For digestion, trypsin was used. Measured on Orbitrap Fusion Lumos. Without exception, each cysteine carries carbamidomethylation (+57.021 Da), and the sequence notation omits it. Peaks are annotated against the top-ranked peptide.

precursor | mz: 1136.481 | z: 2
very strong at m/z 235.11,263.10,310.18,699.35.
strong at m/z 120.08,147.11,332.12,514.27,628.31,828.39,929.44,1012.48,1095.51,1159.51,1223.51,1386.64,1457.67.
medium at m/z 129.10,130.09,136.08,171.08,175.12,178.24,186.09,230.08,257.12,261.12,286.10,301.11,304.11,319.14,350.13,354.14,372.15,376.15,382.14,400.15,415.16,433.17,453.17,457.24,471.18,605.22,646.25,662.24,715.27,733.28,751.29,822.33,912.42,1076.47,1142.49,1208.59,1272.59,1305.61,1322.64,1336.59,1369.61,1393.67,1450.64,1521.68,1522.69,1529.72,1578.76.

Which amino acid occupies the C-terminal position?
K (lysine).

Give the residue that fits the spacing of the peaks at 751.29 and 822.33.
The interval measures 71.04 and matches alanine (A), residue mass 71.04.

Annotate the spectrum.
y1 147.11; y2 310.18; y3 457.24; y4 514.27; y5 628.31; y6 699.35; y7 828.39; y8 929.44; y9 1076.47; y10 1223.51; y11 1336.59; y12 1450.64; y13 1521.68; b2 263.10; b3 350.13; b8 751.29; b9 822.33; y1-H2O 129.10; y1-NH3 130.09; y8-NH3 912.42; y9-CH4SO 1012.48; y10-CH4SO 1159.51; y11-CH4SO 1272.59; y12-CH4SO 1386.64; y13-CH4SO 1457.67; b3-H2O 332.12; b4-H2O 433.17; b6-H2O 605.22; b7-H2O 662.24; b8-H2O 733.28; a2 235.11; internal AN 186.09; internal DGG 230.08; internal AAN 257.12; internal IM[+15.9949] 261.12; internal STD-H2O 286.10; internal DGGA 301.11; internal STD 304.11; internal NGF 319.14; internal EANG 372.15; imm(F) 120.08; imm(Y) 136.08; y13 iso1 1522.69

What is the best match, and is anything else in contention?
DFSTDGGAANIM[+15.9949]M[+15.9949]TEANGFYK
How sure: confident

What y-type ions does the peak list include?
y1, y2, y3, y4, y5, y6, y7, y8, y9, y10, y11, y12 and y13.

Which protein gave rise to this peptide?
DUF5115 domain-containing protein (CTM46_03485, A0A2D3LJ80), residues 331 to 351 (shared; other genes: 8).

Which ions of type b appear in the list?
b2, b3, b8 and b9.

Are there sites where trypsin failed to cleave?
The peptide contains none.